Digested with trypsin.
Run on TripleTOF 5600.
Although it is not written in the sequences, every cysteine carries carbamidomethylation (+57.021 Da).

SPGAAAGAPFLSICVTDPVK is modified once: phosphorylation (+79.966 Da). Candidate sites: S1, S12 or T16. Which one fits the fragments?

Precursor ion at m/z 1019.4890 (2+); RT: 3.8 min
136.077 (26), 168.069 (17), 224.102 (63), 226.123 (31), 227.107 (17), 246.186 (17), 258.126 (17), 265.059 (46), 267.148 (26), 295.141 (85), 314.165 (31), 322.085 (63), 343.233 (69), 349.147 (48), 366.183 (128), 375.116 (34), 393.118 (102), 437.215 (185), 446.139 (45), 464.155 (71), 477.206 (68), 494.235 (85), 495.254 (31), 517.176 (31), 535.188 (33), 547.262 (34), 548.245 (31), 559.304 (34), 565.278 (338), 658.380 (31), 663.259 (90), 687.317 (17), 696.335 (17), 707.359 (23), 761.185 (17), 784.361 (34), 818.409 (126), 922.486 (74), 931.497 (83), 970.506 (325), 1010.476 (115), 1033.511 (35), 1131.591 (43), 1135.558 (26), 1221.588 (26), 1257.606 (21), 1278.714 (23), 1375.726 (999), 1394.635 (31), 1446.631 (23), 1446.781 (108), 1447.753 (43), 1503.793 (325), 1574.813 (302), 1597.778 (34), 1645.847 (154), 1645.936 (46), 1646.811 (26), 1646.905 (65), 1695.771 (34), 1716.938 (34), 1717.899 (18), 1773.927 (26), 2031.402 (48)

Evidence: y12 at 1375.726, y14 at 1503.793 and y15 at 1574.813. Fits S1. Does not fit S12. ion(s): y12 at 1375.726, y14 at 1503.793 and y15 at 1574.813 | fits: S1 | does not fit: T16. site: S1 | peptide: S(+79.97)PGAAAGAPFLSICVTDPVK.

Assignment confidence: 99%
Fragment annotation:
* 224.102 = b3-H3PO4
* 265.059 = b2
* 295.141 = b4-H3PO4
* 322.085 = b3
* 343.233 = y3
* 366.183 = b5-H3PO4
* 393.118 = b4
* 437.215 = b6-H3PO4
* 446.139 = b5-H2O
* 464.155 = b5
* 494.235 = b7-H3PO4
* 517.176 = b6-H2O
* 535.188 = b6
* 559.304 = y5
* 565.278 = b8-H3PO4
* 658.380 = y6
* 663.259 = b8
* 818.409 = y7
* 922.486 = b11-H3PO4
* 931.497 = y8
* 970.506 = precursor-H3PO4++
* 1010.476 = precursor-H2O++
* 1131.591 = y10
* 1375.726 = y12
* 1446.781 = y13
* 1503.793 = y14
* 1574.813 = y15
* 1597.778 = b17-H3PO4
* 1645.847 = y16
* 1695.771 = b17
* 1773.927 = y18